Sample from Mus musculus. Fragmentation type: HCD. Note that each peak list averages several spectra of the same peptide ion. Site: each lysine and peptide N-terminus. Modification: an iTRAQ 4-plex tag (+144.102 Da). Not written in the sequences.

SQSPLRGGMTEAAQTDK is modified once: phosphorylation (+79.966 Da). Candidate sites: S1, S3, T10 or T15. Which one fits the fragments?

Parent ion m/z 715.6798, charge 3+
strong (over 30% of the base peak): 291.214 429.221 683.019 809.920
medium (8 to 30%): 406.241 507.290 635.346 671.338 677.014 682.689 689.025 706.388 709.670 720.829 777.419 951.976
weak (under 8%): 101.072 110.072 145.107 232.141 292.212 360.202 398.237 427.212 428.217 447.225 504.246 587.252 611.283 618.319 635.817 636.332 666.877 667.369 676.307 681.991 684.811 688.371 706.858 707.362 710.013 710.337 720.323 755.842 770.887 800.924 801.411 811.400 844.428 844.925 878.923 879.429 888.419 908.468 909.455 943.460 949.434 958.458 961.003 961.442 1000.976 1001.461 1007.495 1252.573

Modification site S3, peptide SQS(ph)PLRGGMTEAAQTDK. Modification at S3 explains b1 at 232.141 and b2 at 360.202; modification at S1 does not. S3 fits y14²⁺ at 809.920, b8 at 1007.495 and y11 at 1252.573; the alternative, T10, fails to. Fits S3, not T15: y3 at 507.290, y5 at 706.388 and y14²⁺ at 809.920.

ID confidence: confident
Annotated peaks: 101.07 imm(Q), 145.11 cleaved tag, 232.14 b1, 291.21 y1, 292.21 y1+i, 360.20 b2, 398.24 b6-H3PO4²⁺, 406.24 y2, 429.22 b3-H3PO4, 447.23 b6²⁺, 504.25 b8²⁺, 507.29 y3, 611.28 b10-H2O²⁺, 618.32 y4-NH3, 635.35 y4, 635.82 b11-H3PO4²⁺, 671.34 b12-H3PO4²⁺, 676.31 b11-NH3²⁺, 683.02 p-H3PO4³⁺, 684.81 b11²⁺, 688.37 y5-H2O, 706.39 y5, 706.86 b13-H3PO4²⁺, 709.67 p-H2O³⁺, 710.01 p-NH3³⁺, 710.34 p-NH3³⁺+i, 720.32 b12²⁺, 720.83 b12²⁺+i, 755.84 b13²⁺, 770.89 b14-H3PO4²⁺, 777.42 y6, 800.92 y14-H2O²⁺, 801.41 y14-NH3²⁺, 809.92 y14²⁺, 844.43 y15-H3PO4²⁺, 844.93 y15-H3PO4²⁺+i, 878.92 b16-H3PO4²⁺, 879.43 b16-H3PO4²⁺+i, 908.47 y16-H3PO4²⁺, 1007.50 b8, 1252.57 y11